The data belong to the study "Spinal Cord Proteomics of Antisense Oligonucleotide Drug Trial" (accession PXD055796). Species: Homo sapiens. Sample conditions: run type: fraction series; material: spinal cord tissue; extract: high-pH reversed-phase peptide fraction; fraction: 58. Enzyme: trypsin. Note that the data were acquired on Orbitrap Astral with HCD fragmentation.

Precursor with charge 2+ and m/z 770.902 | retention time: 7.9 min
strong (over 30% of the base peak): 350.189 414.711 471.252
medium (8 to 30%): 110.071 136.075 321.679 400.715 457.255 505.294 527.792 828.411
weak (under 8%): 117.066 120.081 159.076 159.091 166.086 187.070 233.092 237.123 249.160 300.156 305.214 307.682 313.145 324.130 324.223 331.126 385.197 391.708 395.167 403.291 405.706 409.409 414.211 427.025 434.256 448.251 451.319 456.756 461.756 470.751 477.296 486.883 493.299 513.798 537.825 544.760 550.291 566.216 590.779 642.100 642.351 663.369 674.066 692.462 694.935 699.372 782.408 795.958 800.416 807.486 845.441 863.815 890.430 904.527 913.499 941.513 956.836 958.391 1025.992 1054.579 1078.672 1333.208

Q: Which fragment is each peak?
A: 414.71 b5²⁺, 471.25 b6²⁺, 110.07 H immonium, 505.29 b2, 136.08 Y immonium, 828.41 b5, 527.79 b7²⁺, 642.35 b3, 434.26 b1, 159.08 internal SA, 166.09 y1, 405.71 b5-H2O²⁺, 477.30 a2, 300.16 internal GEI, 237.12 y2, 800.42 a5, 699.37 b4, 305.21 intact tag, 187.07 internal GE, 120.08 F immonium, 1054.58 b7, 395.17 internal AHGE, 324.13 internal HGE

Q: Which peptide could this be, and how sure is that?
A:
1) (tmtpro)-EAHGEILYSAF (confident, 99%)

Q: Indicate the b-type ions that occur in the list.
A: b1, b2, b3, b4, b5, b6 and b7.

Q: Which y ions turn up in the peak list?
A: y1 and y2.

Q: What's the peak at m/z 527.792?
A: That's b7²⁺ at m/z 527.792, in other words the first 7 residues (EAHGEIL), charge 2+.

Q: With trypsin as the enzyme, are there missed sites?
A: No site was missed.